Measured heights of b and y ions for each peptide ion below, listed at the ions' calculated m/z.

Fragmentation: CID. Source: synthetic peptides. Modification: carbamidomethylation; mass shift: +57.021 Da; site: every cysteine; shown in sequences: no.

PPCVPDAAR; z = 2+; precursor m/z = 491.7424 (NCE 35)
m=175.119 h=50 [y1+]
m=195.113 h=20 [b2+]
m=317.193 h=420 [y3+]
m=355.143 h=60 [b3+]
m=394.690 h=20 [y7++]
m=443.216 h=999 [y8++]
m=454.212 h=110 [b4+]
m=529.273 h=480 [y5+]
m=628.341 h=160 [y6+]
m=666.292 h=430 [b6+]
m=737.329 h=20 [b7+]
m=788.372 h=160 [y7+]
m=808.366 h=50 [b8+]
m=885.425 h=130 [y8+]

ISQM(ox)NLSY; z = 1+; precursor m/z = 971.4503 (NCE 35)
m=329.182 h=13 [b3+]
m=476.217 h=154 [b4+]
m=496.240 h=13 [y4+]
m=590.260 h=461 [b5+]
m=643.276 h=141 [y5+]
m=703.344 h=999 [b6+]
m=771.334 h=243 [y6+]
m=790.376 h=999 [b7+]
m=858.366 h=77 [y7+]

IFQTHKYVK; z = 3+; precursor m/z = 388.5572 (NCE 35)
m=261.160 h=50 [b2+]
m=409.245 h=10 [y3+]
m=452.256 h=190 [y7++]
m=459.745 h=10 [b7++]
m=509.279 h=20 [b8++]
m=525.790 h=999 [y8++]
m=537.340 h=10 [y4+]

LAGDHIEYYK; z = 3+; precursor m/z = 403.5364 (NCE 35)
m=185.128 h=80 [b2+]
m=358.187 h=20 [y5++]
m=426.716 h=30 [y6++]
m=473.239 h=10 [y3+]
m=494.236 h=10 [b5+]
m=512.740 h=999 [y8++]
m=548.259 h=400 [y9++]
m=602.282 h=20 [y4+]

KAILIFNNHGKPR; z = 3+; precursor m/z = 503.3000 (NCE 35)
m=175.119 h=30 [y1+]
m=200.139 h=30 [b2+]
m=229.148 h=10 [y4++]
m=272.172 h=60 [y2+]
m=297.677 h=40 [y5++]
m=313.223 h=30 [b3+]
m=354.699 h=20 [y6++]
m=400.267 h=20 [y3+]
m=400.755 h=10 [b7++]
m=411.720 h=50 [y7++]
m=426.307 h=50 [b4+]
m=457.288 h=130 [y4+]
m=485.254 h=300 [y8++]
m=526.306 h=30 [b9++]
m=539.392 h=40 [b5+]
m=541.796 h=200 [y9++]
m=554.817 h=20 [b10++]
m=594.347 h=40 [y5+]
m=598.338 h=460 [y10++]
m=618.864 h=10 [b11++]
m=654.880 h=320 [y11++]
m=667.391 h=10 [b12++]
m=686.460 h=20 [b6+]
m=690.399 h=999 [y12++]
m=708.390 h=60 [y6+]
m=822.433 h=20 [y7+]
m=914.546 h=10 [b8+]
m=969.501 h=30 [y8+]
m=1108.626 h=10 [b10+]

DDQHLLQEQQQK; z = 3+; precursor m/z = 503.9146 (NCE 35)
m=147.113 h=20 [y1+]
m=231.061 h=90 [b2+]
m=266.148 h=30 [y4++]
m=275.171 h=60 [y2+]
m=305.135 h=20 [b5++]
m=330.669 h=100 [y5++]
m=359.120 h=20 [b3+]
m=361.677 h=390 [b6++]
m=394.698 h=410 [y6++]
m=403.230 h=200 [y3+]
m=425.706 h=999 [b7++]
m=451.241 h=90 [y7++]
m=490.228 h=500 [b8++]
m=496.179 h=140 [b4+]
m=531.289 h=330 [y4+]
m=554.257 h=260 [b9++]
m=576.312 h=90 [y9++]
m=609.263 h=240 [b5+]
m=618.286 h=220 [b10++]
m=640.341 h=260 [y10++]
m=660.331 h=799 [y5+]
m=682.315 h=569 [b11++]
m=697.855 h=20 [y11++]
m=722.347 h=519 [b6+]
m=788.390 h=300 [y6+]
m=850.405 h=160 [b7+]
m=979.448 h=40 [b8+]
m=1107.506 h=10 [b9+]

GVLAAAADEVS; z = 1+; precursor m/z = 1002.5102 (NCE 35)
m=483.293 h=40 [b6+]
m=554.330 h=50 [b7+]
m=591.262 h=20 [y6+]
m=662.299 h=20 [y7+]
m=669.357 h=60 [b8+]
m=733.336 h=20 [y8+]
m=798.399 h=340 [b9+]
m=846.420 h=30 [y9+]
m=897.468 h=999 [b10+]

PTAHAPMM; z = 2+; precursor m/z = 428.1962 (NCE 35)
m=150.058 h=340 [y1+]
m=199.108 h=40 [b2+]
m=239.624 h=20 [b5++]
m=270.145 h=20 [b3+]
m=281.099 h=180 [y2+]
m=288.150 h=310 [b6++]
m=329.146 h=20 [y6++]
m=353.671 h=799 [b7++]
m=378.152 h=919 [y3+]
m=379.670 h=220 [y7++]
m=407.204 h=300 [b4+]
m=449.189 h=280 [y4+]
m=478.241 h=879 [b5+]
m=575.294 h=160 [b6+]
m=586.248 h=30 [y5+]
m=657.285 h=150 [y6+]
m=706.334 h=999 [b7+]
m=758.332 h=120 [y7+]

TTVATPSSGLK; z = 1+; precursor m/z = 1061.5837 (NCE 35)
m=317.218 h=20 [y3+]
m=373.208 h=10 [b4+]
m=404.250 h=70 [y4+]
m=474.256 h=20 [b5+]
m=491.282 h=30 [y5+]
m=588.335 h=999 [y6+]
m=689.383 h=210 [y7+]
m=760.420 h=190 [y8+]
m=802.394 h=10 [b9+]
m=859.488 h=100 [y9+]
m=915.478 h=40 [b10+]
m=960.536 h=20 [y10+]

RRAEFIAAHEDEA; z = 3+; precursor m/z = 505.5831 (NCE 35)
m=257.148 h=125 [b4++]
m=387.224 h=83 [b6++]
m=422.743 h=125 [b7++]
m=428.196 h=42 [y8++]
m=458.262 h=541 [b8++]
m=463.167 h=83 [y4+]
m=513.289 h=125 [b4+]
m=526.791 h=999 [b9++]
m=591.312 h=708 [b10++]
m=600.226 h=125 [y5+]
m=648.826 h=458 [b11++]
m=713.347 h=83 [b12++]

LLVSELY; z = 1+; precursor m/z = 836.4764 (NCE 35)
m=295.165 h=50 [y2+]
m=326.244 h=30 [b3+]
m=413.276 h=30 [b4+]
m=424.208 h=20 [y3+]
m=511.240 h=70 [y4+]
m=542.318 h=460 [b5+]
m=610.308 h=200 [y5+]
m=655.403 h=999 [b6+]